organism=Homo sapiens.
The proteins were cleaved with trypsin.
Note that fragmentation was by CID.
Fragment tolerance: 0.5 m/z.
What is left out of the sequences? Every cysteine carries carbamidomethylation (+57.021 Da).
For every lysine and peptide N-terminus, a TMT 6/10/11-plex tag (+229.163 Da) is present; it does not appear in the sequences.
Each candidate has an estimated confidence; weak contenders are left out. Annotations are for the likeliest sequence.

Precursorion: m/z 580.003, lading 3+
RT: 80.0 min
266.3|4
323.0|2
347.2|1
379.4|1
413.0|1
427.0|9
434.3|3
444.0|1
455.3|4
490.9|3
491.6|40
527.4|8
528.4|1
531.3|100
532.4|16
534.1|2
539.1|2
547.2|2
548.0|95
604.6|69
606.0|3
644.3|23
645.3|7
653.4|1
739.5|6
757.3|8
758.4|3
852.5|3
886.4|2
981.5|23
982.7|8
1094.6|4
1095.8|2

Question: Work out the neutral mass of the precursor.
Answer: Neutral mass: 1736.987 Da; formula: (m/z − 1.00728) × 3.

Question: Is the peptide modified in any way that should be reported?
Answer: No modifications to list.

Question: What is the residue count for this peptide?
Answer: The peptide has 14 residues.

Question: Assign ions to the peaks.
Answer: y5++ at 266.3; b6++ at 427.0; y4 at 434.3; b7++ at 491.6; b3 at 527.4; b3 M+1 at 528.4; y5 at 531.3; y5 M+1 at 532.4; b8++ at 548.0; b9++ at 604.6; y6 at 644.3; y6 M+1 at 645.3; b5 at 739.5; y7 at 757.3; y7 M+1 at 758.4; b6 at 852.5; y8 at 886.4; b7 at 981.5; b7 M+1 at 982.7; b8 at 1094.6; b8 M+1 at 1095.8

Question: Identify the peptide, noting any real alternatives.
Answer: ALLPDLEILPSGDR
Confidence: confident, 99%

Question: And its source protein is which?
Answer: Multidrug resistance-associated protein 1 (ABCC1, P33527), residues 745 to 758.

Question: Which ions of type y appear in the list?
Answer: y4, y5, y6, y7 and y8.

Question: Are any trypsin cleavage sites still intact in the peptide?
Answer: No, none.